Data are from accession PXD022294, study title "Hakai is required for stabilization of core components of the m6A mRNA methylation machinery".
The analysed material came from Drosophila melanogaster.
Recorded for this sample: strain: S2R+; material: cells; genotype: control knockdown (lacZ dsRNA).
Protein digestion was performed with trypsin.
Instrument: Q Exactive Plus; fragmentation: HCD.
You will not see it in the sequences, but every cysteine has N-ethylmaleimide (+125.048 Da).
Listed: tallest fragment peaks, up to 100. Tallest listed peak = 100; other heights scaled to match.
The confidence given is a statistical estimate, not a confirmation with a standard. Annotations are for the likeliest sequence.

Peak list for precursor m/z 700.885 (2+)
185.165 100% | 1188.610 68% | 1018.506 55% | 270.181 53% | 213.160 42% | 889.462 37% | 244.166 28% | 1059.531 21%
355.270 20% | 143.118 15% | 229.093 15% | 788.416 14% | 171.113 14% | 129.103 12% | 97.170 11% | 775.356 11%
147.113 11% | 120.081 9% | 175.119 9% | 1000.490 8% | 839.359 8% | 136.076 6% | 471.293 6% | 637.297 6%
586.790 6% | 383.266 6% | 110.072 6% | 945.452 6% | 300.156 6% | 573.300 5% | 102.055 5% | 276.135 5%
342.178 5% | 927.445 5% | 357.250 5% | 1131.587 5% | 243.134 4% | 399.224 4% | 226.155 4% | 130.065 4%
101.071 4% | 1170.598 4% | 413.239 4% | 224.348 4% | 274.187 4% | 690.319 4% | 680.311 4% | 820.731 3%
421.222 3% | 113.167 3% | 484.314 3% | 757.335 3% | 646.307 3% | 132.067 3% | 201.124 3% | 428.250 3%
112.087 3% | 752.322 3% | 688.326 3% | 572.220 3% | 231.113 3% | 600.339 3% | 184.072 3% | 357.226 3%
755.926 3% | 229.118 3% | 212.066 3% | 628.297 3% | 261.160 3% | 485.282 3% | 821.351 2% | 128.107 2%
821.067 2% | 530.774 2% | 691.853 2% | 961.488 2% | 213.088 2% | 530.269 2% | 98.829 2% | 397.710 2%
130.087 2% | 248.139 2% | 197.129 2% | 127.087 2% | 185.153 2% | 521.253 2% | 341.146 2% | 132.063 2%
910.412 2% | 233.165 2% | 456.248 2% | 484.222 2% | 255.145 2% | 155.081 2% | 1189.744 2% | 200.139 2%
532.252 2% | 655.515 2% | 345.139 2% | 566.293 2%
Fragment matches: 147.11 (y1), 244.17 (y2), 357.25 (y3), 471.29 (y4), 600.34 (y5), 788.42 (y7), 889.46 (y8), 1018.51 (y9), 1131.59 (y10), 566.29 (y10 2+), 1188.61 (y11), 213.16 (b2), 270.18 (b3), 383.27 (b4), 129.10 (y1-H2O), 130.09 (y1-NH3), 226.16 (y2-H2O), 1000.49 (y9-H2O), 1170.60 (y11-H2O), 185.17 (a2), 355.27 (a4), 143.12 (int(IG-CO)), 171.11 (int(IG)), 243.13 (int(IE)), 300.16 (int(GIE)), 345.14 (int(TEN)), 413.24 (int(IGIE)), 102.06 (E immonium)
Possible sequences:
  VIGIETSTENLPK: 99%
Theoretical neutral mass: 1399.7559 Da; Matched intensity: 65%; Protein match: Muscle-specific protein 300 kDa, isoform G (Msp300, M9MRJ4); Position in protein: 2320-2332; Residues the ladder does not order: V1-I2, S7-T8